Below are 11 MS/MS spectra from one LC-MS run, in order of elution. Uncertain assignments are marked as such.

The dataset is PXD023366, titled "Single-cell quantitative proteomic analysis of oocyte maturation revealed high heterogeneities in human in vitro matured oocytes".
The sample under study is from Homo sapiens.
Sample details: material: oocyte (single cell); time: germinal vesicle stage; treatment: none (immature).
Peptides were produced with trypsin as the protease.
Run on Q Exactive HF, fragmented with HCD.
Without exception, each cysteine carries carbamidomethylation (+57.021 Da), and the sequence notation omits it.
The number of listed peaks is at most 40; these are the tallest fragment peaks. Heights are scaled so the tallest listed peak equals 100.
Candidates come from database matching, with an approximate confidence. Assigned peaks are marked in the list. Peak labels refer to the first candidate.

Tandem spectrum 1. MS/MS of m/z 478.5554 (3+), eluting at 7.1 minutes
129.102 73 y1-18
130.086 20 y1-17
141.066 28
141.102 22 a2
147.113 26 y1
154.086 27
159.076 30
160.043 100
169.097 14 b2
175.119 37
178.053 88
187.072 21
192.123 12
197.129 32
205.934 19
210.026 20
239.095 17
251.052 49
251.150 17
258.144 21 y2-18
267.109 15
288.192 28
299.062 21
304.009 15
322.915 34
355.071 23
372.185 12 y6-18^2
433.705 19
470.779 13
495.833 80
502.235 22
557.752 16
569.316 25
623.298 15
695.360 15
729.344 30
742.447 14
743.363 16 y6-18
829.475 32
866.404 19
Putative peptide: PASTNSDDVRDEK
Estimated confidence: possible, 55%
Observed mass: 1432.644 Da

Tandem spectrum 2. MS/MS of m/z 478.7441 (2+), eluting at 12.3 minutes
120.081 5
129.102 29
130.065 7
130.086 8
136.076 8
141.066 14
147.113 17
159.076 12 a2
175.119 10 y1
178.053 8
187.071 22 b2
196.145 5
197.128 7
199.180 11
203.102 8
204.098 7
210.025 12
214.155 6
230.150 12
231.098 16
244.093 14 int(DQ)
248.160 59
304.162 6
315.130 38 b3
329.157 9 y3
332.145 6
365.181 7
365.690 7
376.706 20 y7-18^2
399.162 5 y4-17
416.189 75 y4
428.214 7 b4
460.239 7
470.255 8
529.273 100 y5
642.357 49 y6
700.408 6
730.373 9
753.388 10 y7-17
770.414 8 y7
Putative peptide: ADQLLSN[Ammonia-loss]GR
Estimated confidence: likely, 70%
Observed mass: 955.474 Da

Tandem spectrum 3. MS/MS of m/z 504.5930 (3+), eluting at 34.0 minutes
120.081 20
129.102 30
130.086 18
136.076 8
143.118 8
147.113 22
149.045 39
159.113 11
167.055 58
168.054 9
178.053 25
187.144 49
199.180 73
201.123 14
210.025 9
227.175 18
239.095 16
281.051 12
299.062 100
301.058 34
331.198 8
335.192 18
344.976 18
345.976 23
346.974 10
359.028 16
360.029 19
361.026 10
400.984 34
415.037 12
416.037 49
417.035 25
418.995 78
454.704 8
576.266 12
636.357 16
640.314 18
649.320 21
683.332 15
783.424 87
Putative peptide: unknown
Observed mass: 1510.757 Da

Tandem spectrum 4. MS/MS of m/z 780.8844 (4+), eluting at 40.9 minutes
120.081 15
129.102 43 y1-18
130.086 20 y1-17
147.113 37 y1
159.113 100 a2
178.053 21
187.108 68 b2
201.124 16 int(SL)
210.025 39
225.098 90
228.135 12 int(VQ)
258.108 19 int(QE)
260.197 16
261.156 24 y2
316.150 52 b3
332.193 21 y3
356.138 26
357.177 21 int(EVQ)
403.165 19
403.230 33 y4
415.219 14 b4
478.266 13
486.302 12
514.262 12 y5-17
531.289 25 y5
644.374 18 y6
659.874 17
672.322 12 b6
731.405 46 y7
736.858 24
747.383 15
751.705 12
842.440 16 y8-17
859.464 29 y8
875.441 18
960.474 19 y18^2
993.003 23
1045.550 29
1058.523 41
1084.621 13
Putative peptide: SVEVQEVGTQGSPVEVQEAGTQQSLQAANK plus a sodium ion in place of a proton (+21.982 Da), site not determined
Estimated confidence: possible, 40%
Observed mass: 3119.508 Da

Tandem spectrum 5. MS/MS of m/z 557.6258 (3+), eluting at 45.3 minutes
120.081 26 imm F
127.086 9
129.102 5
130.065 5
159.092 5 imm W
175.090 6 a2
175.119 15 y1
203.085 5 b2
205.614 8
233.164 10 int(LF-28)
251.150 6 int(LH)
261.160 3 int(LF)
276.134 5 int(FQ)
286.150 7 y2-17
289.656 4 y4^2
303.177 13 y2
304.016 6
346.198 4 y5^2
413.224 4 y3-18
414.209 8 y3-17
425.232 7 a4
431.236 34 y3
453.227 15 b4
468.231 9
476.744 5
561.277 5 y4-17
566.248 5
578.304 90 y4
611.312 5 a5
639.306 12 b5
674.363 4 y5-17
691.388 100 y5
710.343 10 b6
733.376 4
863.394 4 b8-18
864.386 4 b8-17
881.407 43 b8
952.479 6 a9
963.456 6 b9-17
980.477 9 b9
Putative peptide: AMLHWANGVLFQQR
Estimated confidence: confident, 99%
Calculated monoisotopic mass: 1669.8511 Da
Share of listed intensity explained: 89%
Taxon: Homo sapiens
Observed mass: 1669.856 Da
Order not shown by the fragments: A1-M2, L3-H4, N7-G8

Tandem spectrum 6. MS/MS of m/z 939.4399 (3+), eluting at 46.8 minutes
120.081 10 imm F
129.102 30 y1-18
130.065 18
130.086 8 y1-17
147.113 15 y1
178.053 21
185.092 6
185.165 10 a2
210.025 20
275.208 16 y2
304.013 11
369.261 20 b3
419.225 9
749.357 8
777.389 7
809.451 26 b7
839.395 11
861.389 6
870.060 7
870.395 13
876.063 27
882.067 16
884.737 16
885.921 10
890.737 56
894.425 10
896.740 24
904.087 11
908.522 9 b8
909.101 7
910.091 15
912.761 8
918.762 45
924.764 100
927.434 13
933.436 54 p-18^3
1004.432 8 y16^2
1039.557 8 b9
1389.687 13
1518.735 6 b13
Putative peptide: LVRPEVDVMCTAFHDNEETFLKK + a calcium ion in place of two protons (+37.947 Da) (site open)
Estimated confidence: possible, 40%
Observed mass: 2815.298 Da

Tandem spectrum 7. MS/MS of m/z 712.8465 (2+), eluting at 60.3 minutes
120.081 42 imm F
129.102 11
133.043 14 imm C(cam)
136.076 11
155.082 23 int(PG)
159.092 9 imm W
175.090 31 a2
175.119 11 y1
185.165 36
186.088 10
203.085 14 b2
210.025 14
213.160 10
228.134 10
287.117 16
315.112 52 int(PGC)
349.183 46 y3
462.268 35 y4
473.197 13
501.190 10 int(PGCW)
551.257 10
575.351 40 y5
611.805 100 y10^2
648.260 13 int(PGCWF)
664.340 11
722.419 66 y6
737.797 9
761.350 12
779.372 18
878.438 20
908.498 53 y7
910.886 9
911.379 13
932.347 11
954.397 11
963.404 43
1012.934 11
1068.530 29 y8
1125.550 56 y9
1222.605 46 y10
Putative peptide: MAPGCWFLISSR
Estimated confidence: confident, 99%
Calculated monoisotopic mass: 1423.6741 Da
Share of listed intensity explained: 69%
Taxon: Homo sapiens
Observed mass: 1423.678 Da
Order not shown by the fragments: M1-A2

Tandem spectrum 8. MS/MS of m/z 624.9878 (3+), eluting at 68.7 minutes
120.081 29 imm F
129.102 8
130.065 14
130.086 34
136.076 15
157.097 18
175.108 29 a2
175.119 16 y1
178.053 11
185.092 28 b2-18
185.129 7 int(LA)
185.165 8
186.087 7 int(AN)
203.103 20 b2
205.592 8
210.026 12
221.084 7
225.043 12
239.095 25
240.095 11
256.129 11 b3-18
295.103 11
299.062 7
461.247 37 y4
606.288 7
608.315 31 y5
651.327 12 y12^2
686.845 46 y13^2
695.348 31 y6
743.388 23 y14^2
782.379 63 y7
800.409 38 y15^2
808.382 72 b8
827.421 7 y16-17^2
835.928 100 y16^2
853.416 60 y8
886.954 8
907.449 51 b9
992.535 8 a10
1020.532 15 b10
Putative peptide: TTANLAVDVIASSFGQTR, carrying a sodium ion in place of a proton (+21.982 Da) at an undetermined site
Estimated confidence: probable, 90%
Taxon: Homo sapiens
Observed mass: 1871.942 Da

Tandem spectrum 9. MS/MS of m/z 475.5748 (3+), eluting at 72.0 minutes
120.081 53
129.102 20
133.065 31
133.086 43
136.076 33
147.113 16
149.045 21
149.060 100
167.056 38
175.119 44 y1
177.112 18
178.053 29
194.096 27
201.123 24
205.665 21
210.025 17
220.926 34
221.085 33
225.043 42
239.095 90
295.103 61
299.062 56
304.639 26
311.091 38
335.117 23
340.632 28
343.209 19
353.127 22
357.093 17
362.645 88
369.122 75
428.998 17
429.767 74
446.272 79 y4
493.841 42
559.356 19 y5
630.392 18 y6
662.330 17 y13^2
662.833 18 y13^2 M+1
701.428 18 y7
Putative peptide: TGEAIVDAALSALR and a calcium ion in place of two protons (+37.947 Da), position not fixed by the fragments
Estimated confidence: possible, 40%
Observed mass: 1423.703 Da

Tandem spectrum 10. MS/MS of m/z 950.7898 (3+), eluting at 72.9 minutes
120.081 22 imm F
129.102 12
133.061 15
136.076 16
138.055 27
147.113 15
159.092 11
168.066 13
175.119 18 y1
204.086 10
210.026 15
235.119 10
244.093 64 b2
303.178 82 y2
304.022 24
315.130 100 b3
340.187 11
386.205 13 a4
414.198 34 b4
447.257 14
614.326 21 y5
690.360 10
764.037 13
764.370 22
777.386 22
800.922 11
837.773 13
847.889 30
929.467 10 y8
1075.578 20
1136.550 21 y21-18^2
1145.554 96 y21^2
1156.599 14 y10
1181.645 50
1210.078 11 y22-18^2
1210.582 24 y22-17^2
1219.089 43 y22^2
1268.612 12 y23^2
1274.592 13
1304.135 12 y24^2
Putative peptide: DQAVFPQNGLVVSSVDVQSVEPVDQR with a calcium ion in place of two protons (+37.947 Da); the site is not settled
Estimated confidence: possible, 40%
Observed mass: 2849.348 Da

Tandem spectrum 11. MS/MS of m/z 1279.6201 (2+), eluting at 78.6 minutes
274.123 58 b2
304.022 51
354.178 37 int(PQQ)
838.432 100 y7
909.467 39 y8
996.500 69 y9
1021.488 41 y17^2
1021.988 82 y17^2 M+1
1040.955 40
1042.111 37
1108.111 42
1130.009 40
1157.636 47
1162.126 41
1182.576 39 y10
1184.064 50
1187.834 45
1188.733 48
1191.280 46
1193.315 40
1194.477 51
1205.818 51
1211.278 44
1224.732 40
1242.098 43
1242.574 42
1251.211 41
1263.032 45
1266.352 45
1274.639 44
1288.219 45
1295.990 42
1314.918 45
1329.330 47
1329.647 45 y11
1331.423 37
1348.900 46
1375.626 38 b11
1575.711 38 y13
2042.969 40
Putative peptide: LCLEPQQLMDFWSAPQGHFPR as its M+1 isotope
Estimated confidence: likely, 80%
Competing matches: LCLEPQ[Deamidated]QLMDFWSAPQGHFPR (unlikely, 5%)
Taxon: Homo sapiens
Observed mass: 2557.226 Da (M+1 peak)